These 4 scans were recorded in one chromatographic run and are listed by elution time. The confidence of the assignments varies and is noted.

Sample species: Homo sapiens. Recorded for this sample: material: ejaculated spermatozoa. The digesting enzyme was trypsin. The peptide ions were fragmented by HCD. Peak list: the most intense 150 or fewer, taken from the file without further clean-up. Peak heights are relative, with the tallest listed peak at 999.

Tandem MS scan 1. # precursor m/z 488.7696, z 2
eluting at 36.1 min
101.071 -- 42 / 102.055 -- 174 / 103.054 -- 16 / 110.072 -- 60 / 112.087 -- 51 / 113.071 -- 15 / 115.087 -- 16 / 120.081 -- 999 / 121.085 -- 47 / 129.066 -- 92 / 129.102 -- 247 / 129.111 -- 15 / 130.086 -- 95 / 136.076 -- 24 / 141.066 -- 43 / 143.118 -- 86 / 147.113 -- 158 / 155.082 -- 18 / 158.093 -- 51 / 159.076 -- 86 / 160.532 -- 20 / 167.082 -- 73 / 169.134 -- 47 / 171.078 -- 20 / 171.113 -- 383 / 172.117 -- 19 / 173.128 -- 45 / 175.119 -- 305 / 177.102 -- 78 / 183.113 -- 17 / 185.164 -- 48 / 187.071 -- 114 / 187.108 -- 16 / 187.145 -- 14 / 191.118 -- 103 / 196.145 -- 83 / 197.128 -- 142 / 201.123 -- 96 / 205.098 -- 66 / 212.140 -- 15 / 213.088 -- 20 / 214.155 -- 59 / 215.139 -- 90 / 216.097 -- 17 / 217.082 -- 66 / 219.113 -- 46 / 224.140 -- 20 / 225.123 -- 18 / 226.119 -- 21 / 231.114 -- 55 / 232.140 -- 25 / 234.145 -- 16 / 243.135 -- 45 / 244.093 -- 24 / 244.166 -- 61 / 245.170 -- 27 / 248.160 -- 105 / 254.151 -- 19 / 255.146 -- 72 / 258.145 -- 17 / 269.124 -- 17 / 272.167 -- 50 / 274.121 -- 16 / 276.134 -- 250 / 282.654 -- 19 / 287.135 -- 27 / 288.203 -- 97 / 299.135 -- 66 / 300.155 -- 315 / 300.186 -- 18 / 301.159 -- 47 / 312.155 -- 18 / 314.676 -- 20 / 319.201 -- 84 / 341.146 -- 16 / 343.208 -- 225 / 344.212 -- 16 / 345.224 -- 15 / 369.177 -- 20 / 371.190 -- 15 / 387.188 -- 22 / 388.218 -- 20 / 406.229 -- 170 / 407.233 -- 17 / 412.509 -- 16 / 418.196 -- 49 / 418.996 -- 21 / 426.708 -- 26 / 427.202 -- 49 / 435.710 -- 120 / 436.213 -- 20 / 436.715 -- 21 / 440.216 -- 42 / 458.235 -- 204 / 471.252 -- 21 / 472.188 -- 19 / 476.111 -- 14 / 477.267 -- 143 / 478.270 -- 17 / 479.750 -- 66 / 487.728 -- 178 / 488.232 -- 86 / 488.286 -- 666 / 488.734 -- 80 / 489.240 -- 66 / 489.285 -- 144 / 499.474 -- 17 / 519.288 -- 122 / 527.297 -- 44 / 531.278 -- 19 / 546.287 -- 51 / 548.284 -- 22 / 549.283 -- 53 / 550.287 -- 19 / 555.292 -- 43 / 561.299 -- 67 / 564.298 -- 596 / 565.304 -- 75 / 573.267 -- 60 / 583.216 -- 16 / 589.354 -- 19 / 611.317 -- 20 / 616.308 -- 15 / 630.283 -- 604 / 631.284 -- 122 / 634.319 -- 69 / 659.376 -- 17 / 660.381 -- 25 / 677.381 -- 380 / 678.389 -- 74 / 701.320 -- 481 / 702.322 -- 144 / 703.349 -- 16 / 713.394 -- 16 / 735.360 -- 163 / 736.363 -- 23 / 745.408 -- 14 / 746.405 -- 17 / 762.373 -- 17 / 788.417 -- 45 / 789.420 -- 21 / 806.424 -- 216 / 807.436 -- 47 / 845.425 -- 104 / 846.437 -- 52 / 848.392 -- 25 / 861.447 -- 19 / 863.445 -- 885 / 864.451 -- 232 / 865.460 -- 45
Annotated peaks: y1 +K at 147.113 | y2 +T at 248.160 | y3 +A at 319.201 | y4 +S at 406.229 | y5 +A at 477.267 | y6 +S at 564.298 | y6++ at 282.654 | y7 +I at 677.381 | y8 +E at 806.424 | y9 +G at 863.445 | b2 +IG at 171.113 | b3 +E at 300.155 | y1-H2O at 129.102 | y1-NH3 at 130.086 | y4-H2O at 388.218 | y6-H2O at 546.287 | y7-H2O at 659.376 | y8-H2O at 788.417 | a2 at 143.118 | internal GEIS at 387.188 | imm. E at 102.055 | b2 isotope at 172.117 | b3 isotope at 301.159 | y4 isotope at 407.233 | y5 isotope at 478.270 | y6 isotope at 565.304 | y7 isotope at 678.389 | y8-H2O isotope at 789.420 | y9 isotope at 864.451 | y9 2nd isotope at 865.460
Proposed peptides:
#1 IGEISASATK | confident
Mods: none; Chemical formula: C41H73N11O16; Protein's organism: Homo sapiens; Order not shown by the fragments: none

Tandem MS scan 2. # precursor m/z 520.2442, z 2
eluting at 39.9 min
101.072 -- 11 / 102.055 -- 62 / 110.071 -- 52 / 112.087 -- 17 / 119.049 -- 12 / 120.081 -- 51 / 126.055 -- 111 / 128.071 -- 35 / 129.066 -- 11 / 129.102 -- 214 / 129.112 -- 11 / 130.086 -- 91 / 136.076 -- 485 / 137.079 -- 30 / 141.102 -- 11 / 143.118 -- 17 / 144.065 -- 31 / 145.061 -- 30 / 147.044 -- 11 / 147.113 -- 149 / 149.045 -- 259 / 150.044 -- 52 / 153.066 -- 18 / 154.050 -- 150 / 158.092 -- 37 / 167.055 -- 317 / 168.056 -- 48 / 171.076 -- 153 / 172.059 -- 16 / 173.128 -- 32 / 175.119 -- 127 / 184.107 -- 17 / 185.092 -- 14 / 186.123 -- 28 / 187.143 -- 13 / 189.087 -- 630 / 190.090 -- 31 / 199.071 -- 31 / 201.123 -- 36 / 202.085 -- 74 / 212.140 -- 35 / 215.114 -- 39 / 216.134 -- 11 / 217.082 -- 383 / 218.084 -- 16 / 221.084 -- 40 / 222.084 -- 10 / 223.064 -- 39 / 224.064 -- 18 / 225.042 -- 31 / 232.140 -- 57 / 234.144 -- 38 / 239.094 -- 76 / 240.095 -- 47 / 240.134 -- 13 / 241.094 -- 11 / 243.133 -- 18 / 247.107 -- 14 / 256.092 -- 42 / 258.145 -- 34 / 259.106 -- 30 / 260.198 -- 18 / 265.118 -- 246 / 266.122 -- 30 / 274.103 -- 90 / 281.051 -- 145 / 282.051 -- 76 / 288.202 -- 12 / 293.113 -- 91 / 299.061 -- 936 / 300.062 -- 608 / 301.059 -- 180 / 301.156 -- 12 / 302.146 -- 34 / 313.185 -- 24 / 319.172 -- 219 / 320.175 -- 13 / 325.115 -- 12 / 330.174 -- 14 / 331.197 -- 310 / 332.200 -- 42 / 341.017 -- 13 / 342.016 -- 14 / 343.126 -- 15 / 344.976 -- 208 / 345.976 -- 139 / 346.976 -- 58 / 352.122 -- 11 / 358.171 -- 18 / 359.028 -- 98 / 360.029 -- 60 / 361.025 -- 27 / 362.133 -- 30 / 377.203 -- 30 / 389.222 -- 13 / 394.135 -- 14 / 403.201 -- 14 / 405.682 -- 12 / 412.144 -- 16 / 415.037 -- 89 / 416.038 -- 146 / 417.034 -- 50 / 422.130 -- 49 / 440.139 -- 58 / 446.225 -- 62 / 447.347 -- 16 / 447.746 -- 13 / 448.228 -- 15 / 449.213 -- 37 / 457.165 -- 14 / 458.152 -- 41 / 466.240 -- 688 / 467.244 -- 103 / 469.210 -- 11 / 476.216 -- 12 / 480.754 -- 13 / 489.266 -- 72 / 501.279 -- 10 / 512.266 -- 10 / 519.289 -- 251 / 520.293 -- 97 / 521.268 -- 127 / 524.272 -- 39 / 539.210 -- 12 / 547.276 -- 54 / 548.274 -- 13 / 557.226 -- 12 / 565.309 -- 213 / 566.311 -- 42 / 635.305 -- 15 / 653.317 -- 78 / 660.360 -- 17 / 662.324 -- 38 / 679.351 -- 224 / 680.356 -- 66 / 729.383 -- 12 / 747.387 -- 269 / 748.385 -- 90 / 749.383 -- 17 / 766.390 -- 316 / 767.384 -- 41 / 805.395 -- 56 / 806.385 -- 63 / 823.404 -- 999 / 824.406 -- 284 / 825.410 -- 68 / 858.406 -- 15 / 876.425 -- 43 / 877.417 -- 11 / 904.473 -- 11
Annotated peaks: y1 +R at 175.119 | y2 +G at 232.140 | y3 +S at 319.172 | y4 +F at 466.240 | y5 +V at 565.309 | y6 +N at 679.351 | y7 +S at 766.390 | y8 +G at 823.404 | b2 +SE at 217.082 | b3 +G at 274.103 | y1-NH3 at 158.092 | y2-NH3 at 215.114 | y3-NH3 at 302.146 | y4-H2O at 448.228 | y4-NH3 at 449.213 | y6-NH3 at 662.324 | y8-H2O at 805.395 | y8-NH3 at 806.385 | y8-H2O++ at 403.201 | b2-H2O at 199.071 | b3-H2O at 256.092 | b4-H2O at 343.126 | b5-H2O at 457.165 | b5-NH3 at 458.152 | a2 at 189.087 | internal GS at 145.061 | internal GSN-H2O at 241.094 | internal GSN at 259.106 | internal GSNV at 358.171 | imm. E at 102.055 | imm. R-NH3 at 112.087 | imm. F at 120.081 | imm. R at 129.112 | a2 isotope at 190.090 | b2 isotope at 218.084 | y3 isotope at 320.175 | y4 isotope at 467.244 | y5 isotope at 566.311 | y6 isotope at 680.356 | y8 isotope at 824.406 | y8 2nd isotope at 825.410
Proposed peptides:
#1 SEGSNVFSGR | confident
Mods: none; Chemical formula: C42H66N14O17; Protein's organism: Homo sapiens; Order not shown by the fragments: S1-E2

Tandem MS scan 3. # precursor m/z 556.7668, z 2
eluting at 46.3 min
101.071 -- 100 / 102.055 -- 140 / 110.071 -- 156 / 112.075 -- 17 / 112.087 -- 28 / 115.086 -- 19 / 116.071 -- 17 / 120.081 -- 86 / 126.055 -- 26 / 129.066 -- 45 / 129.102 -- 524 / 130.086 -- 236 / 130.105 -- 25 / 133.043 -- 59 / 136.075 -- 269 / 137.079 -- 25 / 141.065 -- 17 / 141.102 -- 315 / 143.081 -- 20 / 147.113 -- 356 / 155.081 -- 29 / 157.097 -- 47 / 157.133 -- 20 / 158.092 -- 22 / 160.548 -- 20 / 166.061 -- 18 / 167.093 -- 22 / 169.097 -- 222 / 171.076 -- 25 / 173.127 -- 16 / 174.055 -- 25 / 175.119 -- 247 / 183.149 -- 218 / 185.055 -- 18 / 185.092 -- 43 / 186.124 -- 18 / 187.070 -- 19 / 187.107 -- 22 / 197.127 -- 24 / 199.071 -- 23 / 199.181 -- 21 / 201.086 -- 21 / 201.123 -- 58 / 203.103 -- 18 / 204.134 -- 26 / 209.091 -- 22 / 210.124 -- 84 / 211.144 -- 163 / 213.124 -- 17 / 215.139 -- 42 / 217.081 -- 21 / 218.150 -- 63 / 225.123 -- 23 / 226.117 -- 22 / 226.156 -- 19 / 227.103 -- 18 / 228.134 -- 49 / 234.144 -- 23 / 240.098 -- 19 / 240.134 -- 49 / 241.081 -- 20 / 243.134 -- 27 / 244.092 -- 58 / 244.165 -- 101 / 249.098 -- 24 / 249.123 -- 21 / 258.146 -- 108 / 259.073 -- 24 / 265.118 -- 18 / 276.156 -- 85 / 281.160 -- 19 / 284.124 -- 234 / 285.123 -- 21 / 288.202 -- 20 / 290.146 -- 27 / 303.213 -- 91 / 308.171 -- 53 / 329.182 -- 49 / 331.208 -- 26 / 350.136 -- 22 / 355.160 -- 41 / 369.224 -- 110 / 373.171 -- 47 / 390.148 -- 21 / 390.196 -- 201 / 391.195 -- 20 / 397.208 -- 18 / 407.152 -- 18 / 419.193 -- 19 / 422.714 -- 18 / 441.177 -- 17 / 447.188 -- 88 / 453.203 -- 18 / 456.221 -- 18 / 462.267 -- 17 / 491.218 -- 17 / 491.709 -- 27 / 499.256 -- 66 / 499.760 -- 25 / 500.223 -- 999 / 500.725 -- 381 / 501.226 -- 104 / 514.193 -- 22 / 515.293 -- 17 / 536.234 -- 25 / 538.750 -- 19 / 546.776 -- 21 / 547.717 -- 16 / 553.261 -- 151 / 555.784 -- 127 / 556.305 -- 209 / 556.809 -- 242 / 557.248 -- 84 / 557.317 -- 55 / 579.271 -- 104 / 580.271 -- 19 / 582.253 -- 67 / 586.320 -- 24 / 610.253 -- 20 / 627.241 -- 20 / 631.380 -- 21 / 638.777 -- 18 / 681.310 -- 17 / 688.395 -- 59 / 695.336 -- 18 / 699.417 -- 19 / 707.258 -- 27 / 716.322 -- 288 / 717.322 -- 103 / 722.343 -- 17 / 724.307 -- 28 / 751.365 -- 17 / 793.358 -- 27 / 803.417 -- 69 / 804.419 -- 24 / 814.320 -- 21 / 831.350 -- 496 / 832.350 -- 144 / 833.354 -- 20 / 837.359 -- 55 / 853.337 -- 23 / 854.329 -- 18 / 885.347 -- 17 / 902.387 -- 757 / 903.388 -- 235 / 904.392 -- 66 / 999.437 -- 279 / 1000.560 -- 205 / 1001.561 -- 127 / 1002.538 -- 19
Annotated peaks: y1 +K at 147.113 | y2 +E at 276.156 | y3 +N at 390.196 | y4 +Y at 553.261 | y5 +Y at 716.322 | y6 +D at 831.350 | y7 +A at 902.387 | y8 +P at 999.437 | y8++ at 500.223 | b2 +LP at 211.144 | b4 +AD at 397.208 | y1-H2O at 129.102 | y1-NH3 at 130.086 | y2-H2O at 258.146 | y3-NH3 at 373.171 | y4-NH3 at 536.234 | y6-NH3 at 814.320 | y8-H2O++ at 491.218 | y8-NH3++ at 491.709 | a2 at 183.149 | internal PA-CO at 141.102 | internal PA at 169.097 | internal AD at 187.070 | internal NE at 244.092 | internal PAD at 284.124 | internal ADY at 350.136 | internal YNE at 407.152 | internal YYN at 441.177 | internal PADY at 447.188 | internal PADYY at 610.253 | imm. E at 102.055 | imm. Y at 136.075 | y1-H2O isotope at 130.105 | imm. Y isotope at 137.079 | y8++ isotope at 500.725 | y8++ 2nd isotope at 501.226 | y5 isotope at 717.322 | y6 isotope at 832.350 | y6 2nd isotope at 833.354 | y7 isotope at 903.388 | y7 2nd isotope at 904.392
Proposed peptides:
#1 LPADYYNEK | confident
Mods: none; Chemical formula: C51H73N11O17; Protein's organism: Homo sapiens; Order not shown by the fragments: none

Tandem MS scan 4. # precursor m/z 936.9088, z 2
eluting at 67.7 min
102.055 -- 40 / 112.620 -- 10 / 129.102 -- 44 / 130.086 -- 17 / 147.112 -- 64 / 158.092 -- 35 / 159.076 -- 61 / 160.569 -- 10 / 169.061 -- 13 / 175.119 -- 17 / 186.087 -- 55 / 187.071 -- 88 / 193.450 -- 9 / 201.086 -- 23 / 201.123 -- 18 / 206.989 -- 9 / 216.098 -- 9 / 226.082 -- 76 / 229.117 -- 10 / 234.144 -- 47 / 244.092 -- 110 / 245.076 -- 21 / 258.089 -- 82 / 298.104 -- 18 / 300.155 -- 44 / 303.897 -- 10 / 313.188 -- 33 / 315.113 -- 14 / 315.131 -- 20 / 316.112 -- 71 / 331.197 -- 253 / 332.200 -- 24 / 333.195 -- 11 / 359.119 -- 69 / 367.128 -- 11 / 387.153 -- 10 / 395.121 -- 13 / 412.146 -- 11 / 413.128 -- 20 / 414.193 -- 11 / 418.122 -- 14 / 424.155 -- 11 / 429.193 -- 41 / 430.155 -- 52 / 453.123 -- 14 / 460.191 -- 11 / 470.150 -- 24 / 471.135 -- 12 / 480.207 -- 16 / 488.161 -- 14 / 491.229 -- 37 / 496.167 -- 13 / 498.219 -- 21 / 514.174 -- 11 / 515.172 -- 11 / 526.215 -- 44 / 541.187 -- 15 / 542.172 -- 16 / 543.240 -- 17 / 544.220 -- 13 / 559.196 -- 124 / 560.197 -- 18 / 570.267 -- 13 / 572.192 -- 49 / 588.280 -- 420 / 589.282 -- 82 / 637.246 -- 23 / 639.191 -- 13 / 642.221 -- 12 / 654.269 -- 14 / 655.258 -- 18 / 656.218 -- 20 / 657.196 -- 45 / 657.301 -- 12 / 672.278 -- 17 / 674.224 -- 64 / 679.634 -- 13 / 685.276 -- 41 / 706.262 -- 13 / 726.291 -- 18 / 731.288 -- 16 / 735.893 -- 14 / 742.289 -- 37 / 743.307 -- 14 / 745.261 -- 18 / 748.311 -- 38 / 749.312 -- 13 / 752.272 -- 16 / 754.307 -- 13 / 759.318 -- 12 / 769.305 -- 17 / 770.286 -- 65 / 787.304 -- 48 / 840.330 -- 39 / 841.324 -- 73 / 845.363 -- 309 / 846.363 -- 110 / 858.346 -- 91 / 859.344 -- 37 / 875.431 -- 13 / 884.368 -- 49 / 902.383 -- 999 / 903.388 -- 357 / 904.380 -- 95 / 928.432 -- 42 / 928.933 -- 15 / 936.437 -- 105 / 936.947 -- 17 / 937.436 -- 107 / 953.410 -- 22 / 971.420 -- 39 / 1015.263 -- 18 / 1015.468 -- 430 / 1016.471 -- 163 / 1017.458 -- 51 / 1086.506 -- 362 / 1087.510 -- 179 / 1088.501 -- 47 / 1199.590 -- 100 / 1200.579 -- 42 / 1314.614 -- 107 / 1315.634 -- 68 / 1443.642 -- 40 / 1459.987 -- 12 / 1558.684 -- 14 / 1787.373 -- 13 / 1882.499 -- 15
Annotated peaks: y1 +K at 147.112 | y2 +S at 234.144 | y3 +P at 331.197 | y4 +C[Carbamidomethyl] at 491.229 | y5 +P at 588.280 | y6 +C[Carbamidomethyl] at 748.311 | y7 +P at 845.363 | y8 +G at 902.383 | y9 +L at 1015.468 | y10 +A at 1086.506 | y11 +L at 1199.590 | y12 +D at 1314.614 | y14 +N[Deamidated]E at 1558.684 | b2 +NA at 186.087 | b3 +E at 315.131 | b4 +N[Deamidated] at 430.155 | b5 +E at 559.196 | b6 +D at 674.224 | b7 +L at 787.304 | b8 +A at 858.346 | y1-H2O at 129.102 | y1-NH3 at 130.086 | y3-H2O at 313.188 | y5-H2O at 570.267 | y6-NH3 at 731.288 | y8-H2O at 884.368 | b2-NH3 at 169.061 | b3-NH3 at 298.104 | b4-H2O at 412.146 | b4-NH3 at 413.128 | b5-H2O at 541.187 | b5-NH3 at 542.172 | b6-H2O at 656.218 | b6-NH3 at 657.196 | b7-H2O at 769.305 | b7-NH3 at 770.286 | b8-H2O at 840.330 | b8-NH3 at 841.324 | a2 at 158.092 | a7 at 759.318 | internal AE at 201.086 | internal DL-CO at 201.123 | internal DL at 229.117 | internal EN[Deamidated] at 245.076 | internal PC[Carbamidomethyl] at 258.089 | internal DLA at 300.155 | internal GPC[Carbamidomethyl] at 315.113 | internal AEN[Deamidated] at 316.112 | internal C[Carbamidomethyl]PC[Carbamidomethyl] at 418.122 | internal PC[Carbamidomethyl]PC[Carbamidomethyl] at 515.172 | imm. E at 102.055 | y3 isotope at 332.200 | b5 isotope at 560.197 | y5 isotope at 589.282 | y6 isotope at 749.312 | y7 isotope at 846.363 | b8 isotope at 859.344 | y8 isotope at 903.388 | y9 isotope at 1016.471 | y10 isotope at 1087.510
Proposed peptides:
#1 NAEN[Deamidated]EDLALGPC[Carbamidomethyl]PC[Carbamidomethyl]PSK | likely
#2 N[Deamidated]AENEDLALGPC[Carbamidomethyl]PC[Carbamidomethyl]PSK | unlikely
Same sequence; the site is what is uncertain.
Protein's organism: Homo sapiens